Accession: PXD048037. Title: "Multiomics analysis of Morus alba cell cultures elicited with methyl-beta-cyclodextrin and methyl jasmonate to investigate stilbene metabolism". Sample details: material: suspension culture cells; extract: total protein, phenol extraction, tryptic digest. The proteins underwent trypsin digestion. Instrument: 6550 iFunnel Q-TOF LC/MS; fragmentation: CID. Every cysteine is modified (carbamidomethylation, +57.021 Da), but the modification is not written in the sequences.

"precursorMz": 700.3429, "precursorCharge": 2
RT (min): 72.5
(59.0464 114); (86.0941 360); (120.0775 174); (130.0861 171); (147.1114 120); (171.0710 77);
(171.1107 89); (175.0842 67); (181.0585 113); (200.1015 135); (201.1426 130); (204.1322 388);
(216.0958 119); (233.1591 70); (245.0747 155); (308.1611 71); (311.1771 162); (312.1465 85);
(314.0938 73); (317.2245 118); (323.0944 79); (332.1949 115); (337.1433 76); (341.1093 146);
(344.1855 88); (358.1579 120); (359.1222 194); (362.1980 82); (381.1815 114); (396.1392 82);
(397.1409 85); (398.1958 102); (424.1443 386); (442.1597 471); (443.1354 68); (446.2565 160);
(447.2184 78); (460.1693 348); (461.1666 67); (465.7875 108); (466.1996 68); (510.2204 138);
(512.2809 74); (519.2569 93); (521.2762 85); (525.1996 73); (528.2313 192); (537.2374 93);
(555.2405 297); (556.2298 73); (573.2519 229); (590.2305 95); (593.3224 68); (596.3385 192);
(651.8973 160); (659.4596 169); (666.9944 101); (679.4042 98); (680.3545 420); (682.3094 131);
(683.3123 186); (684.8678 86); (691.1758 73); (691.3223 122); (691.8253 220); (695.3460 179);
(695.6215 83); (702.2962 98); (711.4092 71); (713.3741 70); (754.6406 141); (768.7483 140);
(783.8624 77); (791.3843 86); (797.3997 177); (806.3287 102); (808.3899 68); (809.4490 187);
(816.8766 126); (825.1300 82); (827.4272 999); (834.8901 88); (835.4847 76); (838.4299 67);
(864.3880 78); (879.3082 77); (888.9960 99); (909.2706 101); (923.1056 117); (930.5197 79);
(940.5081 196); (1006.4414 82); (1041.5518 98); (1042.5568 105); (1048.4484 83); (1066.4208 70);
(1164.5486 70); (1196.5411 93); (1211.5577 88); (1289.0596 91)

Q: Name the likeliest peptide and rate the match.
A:
1. EDNTIFSFELGK (prob. 99%)

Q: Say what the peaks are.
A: 86.0941 imm. L/I, 120.0775 imm. F, 130.0861 y1-17, 147.1114 y1, 171.1107 int LG, 204.1322 y2, 216.0958 int NT, 245.0747 b2, 341.1093 b3-18, 359.1222 b3, 442.1597 b4-18, 443.1354 b4-17, 446.2565 y4, 447.2184 int FELG, 460.1693 b4, 512.2809 y9-18(2+), 521.2762 y9(2+), 555.2405 b5-18, 556.2298 b5-17, 573.2519 b5, 593.3224 y5, 680.3545 y6, 691.3223 parent-18(2+), 691.8253 parent-17(2+), 702.2962 b6-18, 827.4272 y7, 940.5081 y8, 1041.5518 y9, 1042.5568 y9+i, 1066.4208 b9-17, 1196.5411 b10

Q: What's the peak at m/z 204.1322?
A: The ion at m/z 204.1322 is y2, corresponding to the last 2 residues (GK), charge 1+.

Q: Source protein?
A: peptidylprolyl isomerase (L484_025337, W9RQL9, Morus notabilis), residues 55 to 66.

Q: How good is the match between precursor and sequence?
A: A theoretical m/z of 700.3406 puts the error at +3.2 ppm.